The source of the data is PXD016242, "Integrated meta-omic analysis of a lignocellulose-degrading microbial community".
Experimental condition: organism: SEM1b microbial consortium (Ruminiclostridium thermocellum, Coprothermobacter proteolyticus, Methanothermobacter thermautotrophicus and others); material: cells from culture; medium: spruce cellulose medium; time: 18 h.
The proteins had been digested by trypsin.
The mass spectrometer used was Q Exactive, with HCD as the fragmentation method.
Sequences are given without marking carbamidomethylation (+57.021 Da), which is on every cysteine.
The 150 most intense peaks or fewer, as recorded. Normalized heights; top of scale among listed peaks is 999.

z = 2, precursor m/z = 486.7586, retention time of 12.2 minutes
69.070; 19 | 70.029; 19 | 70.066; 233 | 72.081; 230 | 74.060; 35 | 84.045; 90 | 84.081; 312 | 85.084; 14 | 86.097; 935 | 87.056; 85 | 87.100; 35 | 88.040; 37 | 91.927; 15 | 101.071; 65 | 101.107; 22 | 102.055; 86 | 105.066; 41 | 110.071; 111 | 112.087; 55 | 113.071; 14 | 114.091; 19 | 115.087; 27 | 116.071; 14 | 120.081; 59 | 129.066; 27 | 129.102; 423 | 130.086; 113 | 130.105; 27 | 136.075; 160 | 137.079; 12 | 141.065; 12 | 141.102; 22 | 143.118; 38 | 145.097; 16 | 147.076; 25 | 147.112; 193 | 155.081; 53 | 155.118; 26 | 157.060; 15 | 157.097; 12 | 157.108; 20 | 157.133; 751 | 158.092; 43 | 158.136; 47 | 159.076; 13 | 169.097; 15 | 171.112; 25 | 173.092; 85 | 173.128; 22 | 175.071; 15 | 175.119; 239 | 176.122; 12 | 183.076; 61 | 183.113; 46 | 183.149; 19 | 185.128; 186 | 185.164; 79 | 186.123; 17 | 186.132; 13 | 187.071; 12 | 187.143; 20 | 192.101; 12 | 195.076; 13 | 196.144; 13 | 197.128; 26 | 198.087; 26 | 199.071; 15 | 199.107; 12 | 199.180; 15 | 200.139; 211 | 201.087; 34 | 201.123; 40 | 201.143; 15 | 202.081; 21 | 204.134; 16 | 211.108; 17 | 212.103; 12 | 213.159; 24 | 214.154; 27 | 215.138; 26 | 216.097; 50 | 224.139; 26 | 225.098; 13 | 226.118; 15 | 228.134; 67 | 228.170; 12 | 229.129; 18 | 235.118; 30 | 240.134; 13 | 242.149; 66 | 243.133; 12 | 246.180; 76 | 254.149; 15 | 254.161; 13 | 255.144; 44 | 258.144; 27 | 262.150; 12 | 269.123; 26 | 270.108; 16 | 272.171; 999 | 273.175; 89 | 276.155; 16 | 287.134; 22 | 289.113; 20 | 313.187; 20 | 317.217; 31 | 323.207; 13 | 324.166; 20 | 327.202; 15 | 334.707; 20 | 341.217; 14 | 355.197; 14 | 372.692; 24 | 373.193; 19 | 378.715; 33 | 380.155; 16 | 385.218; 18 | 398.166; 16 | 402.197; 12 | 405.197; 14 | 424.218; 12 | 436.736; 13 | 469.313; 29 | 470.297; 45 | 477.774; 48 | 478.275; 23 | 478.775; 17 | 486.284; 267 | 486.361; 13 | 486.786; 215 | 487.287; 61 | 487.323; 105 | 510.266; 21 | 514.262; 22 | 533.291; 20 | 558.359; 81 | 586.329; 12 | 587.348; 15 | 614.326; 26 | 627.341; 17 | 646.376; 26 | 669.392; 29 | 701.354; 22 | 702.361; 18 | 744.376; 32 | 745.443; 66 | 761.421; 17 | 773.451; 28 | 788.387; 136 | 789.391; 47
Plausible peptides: {"AISSNIDPR": 0.95}
Mass error: -1.0 ppm
Matched intensity: 48%
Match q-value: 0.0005
Protein: Chorismate synthase (aroC, A3DDD8)
Taxon: Acetivibrio thermocellus
Annotated peaks:
70.07  immonium P
86.10  immonium L/I
87.06  immonium N
87.10  immonium L/I isotope
88.04  immonium D
112.09  immonium R-NH3
147.08  int SS-CO
157.06  int SS-H2O
157.11  y1-H2O
157.13  a2
158.09  y1-NH3
158.14  a2 isotope
173.13  int IS-CO
175.07  int SS
175.12  y1
176.12  y1 isotope
183.11  int IS-H2O
185.13  b2
186.13  b2 isotope
200.14  int NI-CO
201.12  int IS
201.14  int NI-CO isotope
202.08  int SN
228.13  int NI
254.15  b3-H2O
254.16  y2-H2O
255.14  y2-NH3
272.17  y2
273.18  y2 isotope
289.11  int SSN
402.20  int ISSN
614.33  y5
788.39  y7
789.39  y7 isotope
Probably mixed in: RLDEIVAR [z=2] - b3 385.22, b4 514.26, y5 587.35, b5 627.34